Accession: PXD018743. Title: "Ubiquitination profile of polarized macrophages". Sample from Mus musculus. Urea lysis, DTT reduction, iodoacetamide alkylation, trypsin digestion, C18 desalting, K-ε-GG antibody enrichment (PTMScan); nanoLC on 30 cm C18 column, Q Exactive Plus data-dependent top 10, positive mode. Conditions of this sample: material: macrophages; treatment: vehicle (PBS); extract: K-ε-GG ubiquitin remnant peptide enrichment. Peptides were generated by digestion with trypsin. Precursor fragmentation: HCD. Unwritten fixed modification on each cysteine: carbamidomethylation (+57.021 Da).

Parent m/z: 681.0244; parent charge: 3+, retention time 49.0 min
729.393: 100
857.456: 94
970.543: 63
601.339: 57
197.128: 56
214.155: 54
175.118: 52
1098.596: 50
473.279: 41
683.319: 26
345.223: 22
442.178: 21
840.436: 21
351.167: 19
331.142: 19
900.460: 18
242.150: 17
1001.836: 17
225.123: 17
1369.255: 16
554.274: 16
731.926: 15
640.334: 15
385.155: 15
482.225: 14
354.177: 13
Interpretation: QICGLEK(gg)QLQQQQGLR
Conf.: 0.99
Alternative assignments: none
Mods: a diglycine remnant of ubiquitin on K7
Chemical formula: C84H145N29O28S
Precursor error: -1.0 ppm
Matched intensity: 81%
Protein match: TANK-binding kinase 1-binding protein 1 (Tbkbp1, A2A9T0)
Species: Mus musculus
Residues whose order the peaks leave open: Q1-I2, C3-K7, G14-L15
Annotation:
729.393: 100 y6
857.456: 94 y7
970.543: 63 y8
601.339: 57 y5
197.128: 56 unassigned
214.155: 54 a2
175.118: 52 y1
1098.596: 50 y9
473.279: 41 y4
683.319: 26 b6-H2O
345.223: 22 y3
442.178: 21 b4-NH3
840.436: 21 y7-NH3
351.167: 19 unassigned
331.142: 19 ICG internal
900.460: 18 y14^2
242.150: 17 b2
1001.836: 17 unassigned
225.123: 17 b2-NH3
1369.255: 16 unassigned
554.274: 16 b5-H2O
731.926: 15 unassigned
640.334: 15 unassigned
385.155: 15 b3-NH3
482.225: 14 unassigned
354.177: 13 unassigned